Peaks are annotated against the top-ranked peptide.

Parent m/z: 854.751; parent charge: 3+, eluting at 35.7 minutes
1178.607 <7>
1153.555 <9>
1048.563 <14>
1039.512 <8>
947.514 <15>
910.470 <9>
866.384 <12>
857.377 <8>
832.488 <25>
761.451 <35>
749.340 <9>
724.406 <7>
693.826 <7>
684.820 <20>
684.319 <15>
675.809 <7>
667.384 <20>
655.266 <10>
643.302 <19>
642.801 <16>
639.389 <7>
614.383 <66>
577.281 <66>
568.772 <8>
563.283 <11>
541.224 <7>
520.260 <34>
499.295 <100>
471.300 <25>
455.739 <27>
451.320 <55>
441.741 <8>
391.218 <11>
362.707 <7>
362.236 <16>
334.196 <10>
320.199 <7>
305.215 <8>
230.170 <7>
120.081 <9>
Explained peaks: [(451.320, "y1 +K[+304.2071]"), (614.383, "y2 +Y"), (761.451, "y3 +F"), (832.488, "y4 +A"), (947.514, "y5 +D"), (1048.563, "y6 +T"), (362.236, "b1 +[+304.2071]-G"), (499.295, "b2 +H"), (667.384, "b4 +PA"), (334.196, "b4 2+"), (724.406, "b5 +G"), (362.707, "b5 2+"), (391.218, "b6 2+ +G"), (910.470, "b7 +E"), (455.739, "b7 2+"), (1039.512, "b8 +E"), (520.260, "b8 2+"), (1153.555, "b9 +N"), (577.281, "b9 2+"), (642.801, "b10 2+ +M"), (568.772, "b9-NH3 2+"), (684.319, "b11-H2O 2+"), (749.340, "b12-NH3 2+"), (857.377, "b14-NH3 2+"), (471.300, "a2"), (639.389, "a4"), (541.224, "internal PAGGEE"), (120.081, "F immonium"), (305.215, "tag ion"), (643.302, "b10 2+ isotope"), (684.820, "b11-H2O 2+ isotope")]
Rank 1: [+304.2071]-GHPAGGEENMTETDAFYK[+304.2071] (0.99)
Mods: a TMTpro tag on the N-terminus and a TMTpro tag on K18
Chemical formula: C99[13C]14H170N24[15N]4O37S
Calculated mass: 2561.2353 Da
Intensity explained: 90%
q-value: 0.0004
Species: Homo sapiens
Order not shown by the fragments: P3-A4, T11-E12

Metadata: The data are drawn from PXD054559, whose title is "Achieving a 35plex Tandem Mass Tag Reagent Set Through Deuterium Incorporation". The sample was sourced from Homo sapiens. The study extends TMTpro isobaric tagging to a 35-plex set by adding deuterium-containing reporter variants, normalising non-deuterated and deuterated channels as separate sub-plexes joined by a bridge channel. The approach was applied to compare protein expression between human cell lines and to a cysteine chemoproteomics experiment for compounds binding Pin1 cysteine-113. Recorded for this sample: material: cells. Digestion was done with trypsin. Fragmentation by HCD.